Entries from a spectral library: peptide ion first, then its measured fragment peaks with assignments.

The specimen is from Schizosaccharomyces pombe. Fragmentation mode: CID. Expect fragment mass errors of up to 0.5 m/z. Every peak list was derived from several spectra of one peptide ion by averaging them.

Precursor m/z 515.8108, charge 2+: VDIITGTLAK
169.10 4
215.00 12 b2
328.20 19 b3
342.10 4
374.30 7
395.40 7
399.90 7
408.90 11 y8^2+
413.30 9 a4
423.20 9 b4-H2O
432.30 6 y4
441.30 17 b4
481.00 8
487.40 4
489.30 47 y5
490.50 3
497.30 6
498.30 6
500.70 5
506.80 45 precursor-H2O^2+
507.50 6
524.30 10 b5-H2O
542.30 16 b5
544.30 4
558.40 7
590.30 100 y6
591.40 11 y6 isotope
598.40 5
599.40 4
657.40 7
703.50 79 y7
704.30 9
813.30 4
816.50 62 y8
817.50 9 y8 isotope
819.40 23
820.40 11
866.50 4 b9-H2O
884.50 6 b9
931.40 5 y9
Reliability: 0.99